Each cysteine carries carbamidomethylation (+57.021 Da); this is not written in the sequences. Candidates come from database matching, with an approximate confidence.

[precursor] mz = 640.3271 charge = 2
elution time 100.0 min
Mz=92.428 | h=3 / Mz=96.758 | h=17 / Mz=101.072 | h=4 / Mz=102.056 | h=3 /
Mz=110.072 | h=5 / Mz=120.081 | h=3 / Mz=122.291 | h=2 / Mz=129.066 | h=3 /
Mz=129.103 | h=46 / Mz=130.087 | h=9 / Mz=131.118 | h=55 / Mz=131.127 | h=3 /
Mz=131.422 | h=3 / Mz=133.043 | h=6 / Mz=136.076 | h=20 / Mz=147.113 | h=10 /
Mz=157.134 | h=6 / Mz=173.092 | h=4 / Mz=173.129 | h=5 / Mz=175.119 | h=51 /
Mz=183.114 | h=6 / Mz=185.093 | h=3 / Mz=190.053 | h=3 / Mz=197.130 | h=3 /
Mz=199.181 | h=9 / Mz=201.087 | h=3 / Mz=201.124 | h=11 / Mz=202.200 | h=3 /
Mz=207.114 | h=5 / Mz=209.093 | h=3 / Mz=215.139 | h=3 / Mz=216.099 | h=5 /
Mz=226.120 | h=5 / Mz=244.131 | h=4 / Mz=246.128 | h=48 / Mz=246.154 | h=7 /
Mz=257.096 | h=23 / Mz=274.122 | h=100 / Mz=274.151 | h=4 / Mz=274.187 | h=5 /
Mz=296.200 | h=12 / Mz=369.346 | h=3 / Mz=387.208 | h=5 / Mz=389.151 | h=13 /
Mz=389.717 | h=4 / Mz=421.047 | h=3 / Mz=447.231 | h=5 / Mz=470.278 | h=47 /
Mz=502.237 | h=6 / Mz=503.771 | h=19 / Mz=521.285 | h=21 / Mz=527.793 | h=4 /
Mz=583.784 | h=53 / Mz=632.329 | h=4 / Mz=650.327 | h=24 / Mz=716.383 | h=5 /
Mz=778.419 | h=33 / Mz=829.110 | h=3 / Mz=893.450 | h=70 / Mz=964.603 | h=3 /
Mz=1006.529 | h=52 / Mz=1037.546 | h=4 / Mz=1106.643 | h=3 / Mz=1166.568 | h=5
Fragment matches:
- immonium Q, 101.072
- immonium E, 102.056
- immonium F, 120.081
- immonium C(cam), 133.043
- y1, 175.119
- internal DK, 244.131
- a2, 246.128
- y2, 246.154
- b2, 274.122
- b3, 387.208
- internal CID, 389.151
- y6^2, 389.717
- y7^2, 447.231
- b4, 502.237
- y8^2, 503.771
- y4, 521.285
- y9^2, 583.784
- y5, 650.327
- y6, 778.419
- y7, 893.450
- y8, 1006.529
- y9, 1166.568
Interpretation: ICIDKEFQAR [0.99]
Monoisotopic mass: 1278.6391 Da
Matched intensity: 59%
Cleavages seen: 8 of 9

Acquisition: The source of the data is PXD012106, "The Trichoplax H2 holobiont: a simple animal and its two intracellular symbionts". Source organism: Trichoplax sp. H2. Sample conditions: material: whole animals. Peptides were generated by digestion with trypsin. Setup: Q Exactive, HCD.